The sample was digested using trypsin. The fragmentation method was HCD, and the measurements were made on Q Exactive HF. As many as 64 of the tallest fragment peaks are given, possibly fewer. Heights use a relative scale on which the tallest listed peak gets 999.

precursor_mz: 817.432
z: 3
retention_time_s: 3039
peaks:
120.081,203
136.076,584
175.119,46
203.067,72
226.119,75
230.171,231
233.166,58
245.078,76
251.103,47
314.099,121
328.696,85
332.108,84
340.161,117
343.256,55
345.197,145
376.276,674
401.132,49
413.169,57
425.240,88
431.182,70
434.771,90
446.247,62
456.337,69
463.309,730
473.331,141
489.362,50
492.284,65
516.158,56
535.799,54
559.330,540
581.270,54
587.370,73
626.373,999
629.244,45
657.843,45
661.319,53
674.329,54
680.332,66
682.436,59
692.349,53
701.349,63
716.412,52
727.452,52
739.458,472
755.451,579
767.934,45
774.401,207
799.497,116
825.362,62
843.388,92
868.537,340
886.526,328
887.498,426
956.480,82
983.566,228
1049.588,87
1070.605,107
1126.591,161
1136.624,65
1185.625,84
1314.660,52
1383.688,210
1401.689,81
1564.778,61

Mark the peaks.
{"imm(F)": 120.081, "imm(Y)": 136.076, "int(DS)": 203.067, "tag ion": 230.171, "int(DE)": 245.078, "int(SY)": 251.103, "int(SDE-H2O)": 314.099, "int(SDE)": 332.108, "b1+": 345.197, "y1+": 376.276, "int(PVLD)": 425.240, "int(LDSD)": 431.182, "b2+": 446.247, "y2+": 463.309, "b3+": 559.330, "y3+": 626.373, "y4+": 739.458, "b5+": 755.451, "b6+": 868.537, "y5+": 886.526, "b7+": 983.566, "y6+": 1049.588, "b8+": 1070.605, "y7+": 1136.624, "b9+": 1185.625, "b10+": 1314.660, "b11-H2O+": 1383.688, "b11+": 1401.689, "b12+": 1564.778}

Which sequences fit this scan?
(+229.16)-N(+0.98)TLPVLDSDESYFLYSK(+229.16)
Estimated probability: 0.99

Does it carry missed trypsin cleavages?
Zero.